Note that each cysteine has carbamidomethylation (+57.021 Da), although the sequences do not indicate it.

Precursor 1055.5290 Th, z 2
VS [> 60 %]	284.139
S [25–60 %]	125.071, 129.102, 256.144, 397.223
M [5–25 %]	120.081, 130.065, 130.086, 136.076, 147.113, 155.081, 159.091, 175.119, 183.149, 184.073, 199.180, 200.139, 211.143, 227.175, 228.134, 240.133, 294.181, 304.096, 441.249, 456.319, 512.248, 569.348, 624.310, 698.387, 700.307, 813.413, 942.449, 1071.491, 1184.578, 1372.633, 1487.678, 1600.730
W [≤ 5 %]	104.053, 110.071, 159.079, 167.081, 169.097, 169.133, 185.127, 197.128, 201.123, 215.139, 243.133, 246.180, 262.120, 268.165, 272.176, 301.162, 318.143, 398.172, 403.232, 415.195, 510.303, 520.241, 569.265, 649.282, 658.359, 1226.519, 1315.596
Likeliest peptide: LLPWLDGMLEEDEKFFK 99%
Modifications: none | Formula: C100H148N20O28S | Explained intensity: 48% | Backbone bonds with an ion: 13 of 16 | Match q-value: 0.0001 | Organism: Neurospora crassa | Observed mass: 2109.043 Da
Annotation:
* 104.053 = Imm-M
* 120.081 = Imm-F
* 129.102 = y1-H2O
* 130.086 = y1-NH3
* 147.113 = y1
* 159.091 = Imm-W
* 199.180 = a2
* 227.175 = b2
* 294.181 = y2
* 304.096 = int. DGM
* 397.223 = int. LPW
* 415.195 = int. WLD
* 441.249 = y3
* 510.303 = b4
* 512.248 = int. PWLD
* 520.241 = int. DEKF
* 569.348 = y4
* 698.387 = y5
* 700.307 = int. PWLDGM
* 813.413 = y6
* 942.449 = y7
* 1071.491 = y8
* 1184.578 = y9
* 1372.633 = y11
* 1487.678 = y12
* 1600.730 = y13

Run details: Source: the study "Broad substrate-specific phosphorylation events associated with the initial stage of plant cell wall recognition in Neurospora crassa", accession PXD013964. Organism(s): Neurospora crassa. Experimental condition: strain: FGSC 2489; genotype: wild type; medium: Vogel's salts, pre-grown on 2% sucrose; treatment: glucomannodextrins; dose: 2 mM; time: 2 minute. Protein cleavage by trypsin. MS/MS acquired on Q Exactive.